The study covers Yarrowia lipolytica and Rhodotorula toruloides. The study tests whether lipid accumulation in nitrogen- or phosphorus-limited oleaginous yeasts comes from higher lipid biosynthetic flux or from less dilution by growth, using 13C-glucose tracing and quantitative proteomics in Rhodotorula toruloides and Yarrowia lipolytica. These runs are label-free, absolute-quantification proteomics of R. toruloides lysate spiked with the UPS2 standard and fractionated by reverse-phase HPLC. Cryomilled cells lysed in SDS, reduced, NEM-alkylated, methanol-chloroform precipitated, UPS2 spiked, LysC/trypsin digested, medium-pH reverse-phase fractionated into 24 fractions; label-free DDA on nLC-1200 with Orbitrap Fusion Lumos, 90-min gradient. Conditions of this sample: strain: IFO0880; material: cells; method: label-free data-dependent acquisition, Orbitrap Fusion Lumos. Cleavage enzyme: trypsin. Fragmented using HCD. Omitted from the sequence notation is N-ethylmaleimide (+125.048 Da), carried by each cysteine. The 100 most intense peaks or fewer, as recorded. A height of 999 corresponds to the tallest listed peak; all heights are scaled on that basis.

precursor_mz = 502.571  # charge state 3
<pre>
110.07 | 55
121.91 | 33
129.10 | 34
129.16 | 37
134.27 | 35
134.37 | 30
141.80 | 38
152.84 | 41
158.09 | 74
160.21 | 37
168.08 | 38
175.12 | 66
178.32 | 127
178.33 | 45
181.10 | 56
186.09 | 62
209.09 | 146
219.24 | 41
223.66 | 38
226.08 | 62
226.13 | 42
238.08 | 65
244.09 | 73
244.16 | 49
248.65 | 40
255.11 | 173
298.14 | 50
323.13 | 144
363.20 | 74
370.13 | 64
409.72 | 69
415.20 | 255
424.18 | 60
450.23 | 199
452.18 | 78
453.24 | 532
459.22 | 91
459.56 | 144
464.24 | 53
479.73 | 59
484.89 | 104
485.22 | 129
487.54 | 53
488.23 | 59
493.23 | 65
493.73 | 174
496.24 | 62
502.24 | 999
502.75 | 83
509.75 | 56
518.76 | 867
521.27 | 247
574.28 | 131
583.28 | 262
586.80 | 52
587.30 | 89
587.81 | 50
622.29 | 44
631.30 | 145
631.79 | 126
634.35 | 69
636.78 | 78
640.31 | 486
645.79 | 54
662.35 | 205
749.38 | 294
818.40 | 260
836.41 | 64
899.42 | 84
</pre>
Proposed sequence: EPNEMSRPTTSTR
Match confidence: firm
Chemical formula: C59H100N20O24S
Matched intensity: 42%
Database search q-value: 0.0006
Measured neutral mass: 1504.691 Da
Order not fixed by the main ion series: P8-T9, S11-T12
Peaks accounted for:
m/z 175.12: y1
m/z 363.20: y3
m/z 464.24: y4
m/z 662.35: y6
m/z 409.72: y7++
m/z 453.24: y8++
m/z 518.76: y9++
m/z 583.28: y10++
m/z 640.31: y11++
m/z 459.56: y12+++
m/z 158.09: y1-NH3
m/z 509.75: y9-H2O++
m/z 574.28: y10-H2O++
m/z 631.30: y11-H2O++
m/z 209.09: b2-H2O
m/z 323.13: b3-H2O
m/z 452.18: b4-H2O
m/z 226.08: int(NE-H2O)
m/z 244.09: int(NE)